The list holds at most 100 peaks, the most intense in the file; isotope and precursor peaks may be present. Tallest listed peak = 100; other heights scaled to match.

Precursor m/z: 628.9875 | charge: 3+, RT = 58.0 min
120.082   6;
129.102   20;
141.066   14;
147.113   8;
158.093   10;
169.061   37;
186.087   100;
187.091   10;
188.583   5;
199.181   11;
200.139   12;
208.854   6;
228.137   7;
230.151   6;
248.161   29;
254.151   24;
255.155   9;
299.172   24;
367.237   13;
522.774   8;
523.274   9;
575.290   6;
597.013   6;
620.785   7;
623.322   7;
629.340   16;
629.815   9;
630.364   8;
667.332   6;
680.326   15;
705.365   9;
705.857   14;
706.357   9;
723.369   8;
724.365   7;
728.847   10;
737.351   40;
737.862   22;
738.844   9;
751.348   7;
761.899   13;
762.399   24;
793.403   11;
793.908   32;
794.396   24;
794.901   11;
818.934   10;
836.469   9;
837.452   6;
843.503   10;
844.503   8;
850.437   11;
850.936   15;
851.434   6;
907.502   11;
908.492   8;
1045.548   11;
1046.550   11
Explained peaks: y1 +K = 147.113, y2 +T = 248.161, y6 = 723.369, y7 +I = 836.469, y8 +A = 907.502, y9++ +H = 522.774, y12++ +N(deam)EA = 680.326, y13++ +N = 737.351, y14++ +L = 793.908, y15++ +L = 850.437, b2 +AN = 186.087, b3 +L = 299.172, y1-H2O = 129.102, y2-H2O = 230.151, y6-H2O = 705.365, y13-NH3++ = 728.847, y14-CH4SO++ = 761.899, b2-NH3 = 169.061, a2 = 158.093, p-NH3+++ = 623.322, b2 isotope = 187.091, y9++ isotope = 523.274, y15++ isotope = 850.936, y15++ 2nd isotope = 851.434
Possible identities:
  ANLLNN(deam)EAHAITM(ox)QVTK | moderate, 65%
  ANLLN(deam)NEAHAITM(ox)QVTK | very weak, 15%
Too few site-determining ions to place the modification firmly.
Measured neutral mass: 1883.941 Da

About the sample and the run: Derived from Homo sapiens. Experimental condition: strain: A549; material: cell lysate pull-down eluate. Cleavage enzyme: trypsin. The spectra come from Q Exactive, and fragmentation was by HCD.